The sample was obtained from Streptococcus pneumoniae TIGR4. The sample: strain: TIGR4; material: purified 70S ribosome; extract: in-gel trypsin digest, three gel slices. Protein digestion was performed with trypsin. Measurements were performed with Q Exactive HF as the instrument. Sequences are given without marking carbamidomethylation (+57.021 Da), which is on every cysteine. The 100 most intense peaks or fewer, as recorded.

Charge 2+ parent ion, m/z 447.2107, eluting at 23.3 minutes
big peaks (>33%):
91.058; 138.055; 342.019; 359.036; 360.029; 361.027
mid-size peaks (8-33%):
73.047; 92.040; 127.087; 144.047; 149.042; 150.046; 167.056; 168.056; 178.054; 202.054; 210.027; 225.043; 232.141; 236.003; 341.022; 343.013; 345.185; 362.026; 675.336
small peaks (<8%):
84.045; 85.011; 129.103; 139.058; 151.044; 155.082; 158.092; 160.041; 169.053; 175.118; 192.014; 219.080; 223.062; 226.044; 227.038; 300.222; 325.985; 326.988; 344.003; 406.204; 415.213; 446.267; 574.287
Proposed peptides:
1. AM[+15.9949]TNDLGR [90%]
PTMs: oxidation on M2 | Molecular formula: C34H60N12O14S | Mass error: -0.5 ppm | Backbone bonds with an ion: 4 of 7 | Protein match: Translation initiation factor IF-2 (infB, Q97S57) | Observed mass: 892.407 Da
Ions assigned:
675.336: y6
232.141: y2
219.080: b2
155.082: b2-CH4SO
574.287: y5
175.118: y1
415.213: precursor-CH4SO(2+)
158.092: y1-NH3